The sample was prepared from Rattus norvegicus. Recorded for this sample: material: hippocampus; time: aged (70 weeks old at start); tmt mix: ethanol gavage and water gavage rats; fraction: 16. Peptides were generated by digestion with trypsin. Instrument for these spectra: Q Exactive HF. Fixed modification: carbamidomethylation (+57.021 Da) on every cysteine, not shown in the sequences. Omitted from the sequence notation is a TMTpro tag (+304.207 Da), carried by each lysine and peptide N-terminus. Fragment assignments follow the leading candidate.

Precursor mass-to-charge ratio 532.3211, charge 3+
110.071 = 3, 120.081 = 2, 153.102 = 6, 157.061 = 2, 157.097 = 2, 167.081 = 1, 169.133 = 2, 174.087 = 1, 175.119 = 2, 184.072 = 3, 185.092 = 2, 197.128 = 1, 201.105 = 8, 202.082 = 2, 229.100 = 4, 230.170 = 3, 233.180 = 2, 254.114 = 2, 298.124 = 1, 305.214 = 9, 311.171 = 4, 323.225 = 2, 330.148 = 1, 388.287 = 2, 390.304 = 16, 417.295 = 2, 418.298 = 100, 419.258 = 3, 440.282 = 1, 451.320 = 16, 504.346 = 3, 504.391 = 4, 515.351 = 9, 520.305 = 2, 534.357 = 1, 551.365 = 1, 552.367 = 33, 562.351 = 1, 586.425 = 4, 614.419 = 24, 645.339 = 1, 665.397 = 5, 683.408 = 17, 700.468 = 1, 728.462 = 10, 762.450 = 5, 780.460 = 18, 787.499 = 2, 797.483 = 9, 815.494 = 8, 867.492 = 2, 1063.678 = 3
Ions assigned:
418.298: b1
552.367: y2
614.419: b3
780.460: y4
683.408: y3
390.304: a1
451.320: y1
728.462: b4
797.483: b5-18
305.214: whole tag
515.351: b2
201.105: PM-28 internal
815.494: b5
762.450: y4-18
665.397: y3-18
586.425: a3
229.100: PM internal
311.171: PVN internal
184.072: NS-18 internal
157.097: SP-28 internal
202.082: NS internal
787.499: a5
867.492: y5
185.092: SP internal
169.133: PV-28 internal
534.357: y2-18
197.128: PV internal
700.468: a4
167.081: SP-18 internal
174.087: NS-28 internal
330.148: PMT internal
Top candidate: LPVNSPMTK
ID confidence: very strong, 99%
PTMs: only the fixed ones; Monoisotopic mass: 1593.9409 Da; Precursor error: +0.3 ppm; Intensity explained: 87%; Backbone bonds with an ion: 8 of 8; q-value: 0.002; Protein's organism: Rattus norvegicus; Neutral mass: 1593.941 Da; Cleavage: one end was not made by the enzyme; Residues whose order the peaks leave open: none